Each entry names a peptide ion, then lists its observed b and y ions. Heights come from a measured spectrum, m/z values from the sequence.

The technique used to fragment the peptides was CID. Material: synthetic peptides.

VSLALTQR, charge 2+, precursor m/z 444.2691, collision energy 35
(175.119, 10) y1
(187.108, 25) b2
(259.158, 1) y4²⁺
(300.192, 16) b3
(303.178, 20) y2
(351.219, 65) y6²⁺
(371.229, 43) b4
(394.735, 10) y7²⁺
(404.225, 86) y3
(484.313, 28) b5
(517.309, 100) y4
(585.361, 5) b6
(588.346, 98) y5
(701.430, 77) y6
(713.419, 7) b7
(788.462, 18) y7

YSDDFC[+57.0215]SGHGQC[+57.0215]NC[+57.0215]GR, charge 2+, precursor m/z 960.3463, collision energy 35
(392.171, 6) y3
(481.157, 3) b4
(506.214, 9) y4
(535.188, 3) b9²⁺
(627.728, 2) b11²⁺
(628.225, 11) b5
(646.737, 8) y11²⁺
(666.245, 22) y5
(707.743, 2) b12²⁺
(720.272, 67) y12²⁺
(777.785, 29) y13²⁺
(788.256, 3) b6
(794.303, 13) y6
(835.299, 24) y14²⁺
(844.780, 15) b14²⁺
(851.325, 100) y7
(875.288, 7) b7
(878.815, 7) y15²⁺
(932.309, 6) b8
(988.384, 29) y8
(1045.405, 42) y9
(1069.368, 55) b9
(1126.389, 14) b10
(1132.437, 54) y10
(1254.448, 24) b11
(1292.468, 13) y11
(1414.479, 16) b12
(1439.536, 1) y12
(1528.522, 2) b13
(1554.563, 2) y13
(1688.552, 3) b14
(1745.574, 5) b15

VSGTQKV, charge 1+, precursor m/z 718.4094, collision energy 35
(246.181, 13) y2
(345.177, 12) b4
(374.240, 25) y3
(473.235, 89) b5
(475.287, 8) y4
(532.309, 39) y5
(601.330, 100) b6
(619.341, 48) y6

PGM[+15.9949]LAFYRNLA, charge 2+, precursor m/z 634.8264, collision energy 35
(302.117, 14) b3
(317.182, 2) y3
(415.201, 12) b4
(473.283, 11) y4
(476.739, 6) b8²⁺
(484.272, 2) y8²⁺
(486.238, 15) b5
(533.761, 34) b9²⁺
(557.789, 4) y9²⁺
(586.300, 5) y10²⁺
(590.303, 100) b10²⁺
(783.415, 50) y6
(796.370, 6) b7
(854.452, 36) y7
(952.471, 6) b8
(967.536, 15) y8
(1066.514, 3) b9
(1114.571, 3) y9
(1171.593, 4) y10

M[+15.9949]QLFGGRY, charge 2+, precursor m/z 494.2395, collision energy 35
(182.081, 3) y1
(276.101, 36) b2
(338.182, 2) y2
(389.185, 63) b3
(395.204, 10) y3
(403.703, 20) b7²⁺
(420.722, 1) y7²⁺
(452.225, 56) y4
(536.254, 15) b4
(593.275, 2) b5
(599.294, 100) y5
(712.378, 58) y6
(806.398, 2) b7
(840.436, 3) y7

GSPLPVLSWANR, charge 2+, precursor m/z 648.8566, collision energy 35
(242.114, 3) b3
(289.162, 2) y2
(355.198, 17) b4
(360.199, 3) y3
(452.250, 2) b5
(471.761, 22) y8²⁺
(546.278, 8) y4
(551.319, 5) b6
(576.830, 72) y10²⁺
(620.346, 5) y11²⁺
(633.310, 18) y5
(664.403, 6) b7
(746.394, 9) y6
(751.435, 4) b8
(845.463, 3) y7
(937.514, 2) b9
(942.516, 100) y8
(1008.551, 3) b10
(1055.600, 2) y9

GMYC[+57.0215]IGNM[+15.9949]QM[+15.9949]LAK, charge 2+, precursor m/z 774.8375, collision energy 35
(218.150, 1) y2
(331.234, 7) y3
(352.133, 3) b3
(462.717, 3) y8²⁺
(478.269, 9) y4
(512.163, 9) b4
(599.275, 31) y10²⁺
(606.328, 11) y5
(625.247, 21) b5
(680.807, 46) y11²⁺
(682.269, 12) b6
(746.327, 7) y12²⁺
(753.363, 12) y6
(796.312, 2) b7
(867.406, 18) y7
(924.428, 100) y8
(943.347, 3) b8
(1037.512, 27) y9
(1071.406, 5) b9
(1197.542, 10) y10
(1218.441, 8) b10
(1331.525, 9) b11
(1360.606, 1) y11
(1402.562, 18) b12

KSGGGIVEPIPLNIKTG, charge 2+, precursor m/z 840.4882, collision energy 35
(305.182, 8) y3
(418.266, 3) y4
(500.283, 10) b6
(518.295, 3) b11²⁺
(532.309, 5) y5
(574.837, 3) b12²⁺
(599.351, 19) b7
(631.859, 15) b13²⁺
(688.401, 17) b14²⁺
(728.394, 37) b8
(742.446, 59) y7
(752.448, 6) b15²⁺
(776.441, 11) y16²⁺
(802.972, 61) b16²⁺
(825.446, 2) b9
(938.531, 100) b10
(952.583, 38) y9
(1035.583, 2) b11
(1081.625, 13) y10
(1148.667, 17) b12
(1180.694, 15) y11
(1262.710, 17) b13
(1293.778, 1) y12
(1350.799, 1) y13
(1375.794, 35) b14
(1464.842, 3) y15
(1503.889, 1) b15
(1551.874, 5) y16

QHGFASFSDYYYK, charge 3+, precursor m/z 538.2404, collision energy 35
(310.176, 10) y2
(314.646, 6) b6²⁺
(376.169, 3) y5²⁺
(388.180, 45) b7²⁺
(419.685, 42) y6²⁺
(431.696, 39) b8²⁺
(473.239, 19) y3
(489.209, 39) b9²⁺
(493.219, 39) y7²⁺
(570.741, 13) b10²⁺
(628.284, 26) b6
(636.303, 32) y4
(652.273, 16) b11²⁺
(733.804, 23) b12²⁺
(751.330, 52) y5
(775.352, 23) b7
(838.362, 100) y6
(985.430, 10) y7

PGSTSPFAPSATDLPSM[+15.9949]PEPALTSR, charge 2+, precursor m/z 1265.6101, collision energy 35
(644.373, 25) y6
(674.314, 4) b7
(745.352, 19) b8
(870.468, 46) y8
(893.438, 6) y17²⁺
(929.436, 6) b10
(1000.473, 6) b11
(1017.503, 6) y9
(1051.017, 23) y20²⁺
(1094.533, 6) y21²⁺
(1101.521, 4) b12
(1104.535, 6) y10
(1201.588, 100) y11
(1216.548, 62) b13
(1314.672, 65) y12
(1329.632, 27) b14
(1429.699, 13) y13
(1513.717, 4) b16
(1530.747, 15) y14
(1601.784, 6) y15
(1660.752, 12) b17
(1688.816, 4) y16
(1785.869, 96) y17
(1856.906, 17) y18
(1886.848, 12) b19

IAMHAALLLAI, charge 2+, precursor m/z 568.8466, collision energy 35
(185.128, 3) b2
(203.139, 10) y2
(316.223, 8) y3
(354.697, 1) b7²⁺
(411.239, 4) b8²⁺
(429.307, 4) y4
(453.228, 1) b4
(467.781, 29) b9²⁺
(476.786, 1) y9²⁺
(503.299, 100) b10²⁺
(512.305, 4) y10²⁺
(524.265, 8) b5
(542.391, 2) y5
(595.302, 2) b6
(708.386, 6) b7
(821.470, 24) b8
(934.554, 28) b9
(1005.591, 10) b10

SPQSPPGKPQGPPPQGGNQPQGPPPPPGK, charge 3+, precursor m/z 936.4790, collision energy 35
(398.240, 2) y4
(400.183, 7) b4
(486.269, 2) y10²⁺
(495.293, 3) y5
(592.345, 2) y6
(689.398, 3) y7
(740.881, 1) b15²⁺
(746.420, 4) y8
(769.392, 1) b16²⁺
(779.405, 6) b8
(797.902, 4) b17²⁺
(825.423, 6) y17²⁺
(854.924, 3) b18²⁺
(873.950, 7) y18²⁺
(874.478, 11) y9
(902.460, 10) y19²⁺
(918.953, 16) b19²⁺
(971.531, 19) y10
(1004.516, 2) b10
(1015.016, 19) y21²⁺
(1031.509, 3) b21²⁺
(1060.019, 2) b22²⁺
(1061.537, 3) b11
(1079.064, 2) y22²⁺
(1099.589, 2) y11
(1107.574, 4) y23²⁺
(1108.546, 3) b23²⁺
(1156.101, 16) y24²⁺
(1157.072, 9) b24²⁺
(1158.590, 3) b12
(1204.627, 100) y25²⁺
(1205.599, 57) b25²⁺
(1248.143, 25) y26²⁺
(1312.172, 5) y27²⁺
(1327.675, 3) y14
(1552.787, 1) y16

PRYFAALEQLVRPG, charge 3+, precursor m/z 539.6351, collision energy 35
(173.092, 6) y2
(329.193, 11) y3
(335.206, 1) y6²⁺
(353.687, 2) b6²⁺
(399.727, 2) y7²⁺
(410.229, 4) b7²⁺
(428.262, 21) y4
(456.269, 1) y8²⁺
(474.751, 12) b8²⁺
(491.788, 1) y9²⁺
(527.306, 1) y10²⁺
(595.322, 32) b10²⁺
(635.330, 2) b5
(644.856, 20) b11²⁺
(669.404, 5) y6
(706.367, 4) b6
(722.907, 100) b12²⁺
(798.447, 2) y7
(819.451, 4) b7
(948.494, 2) b8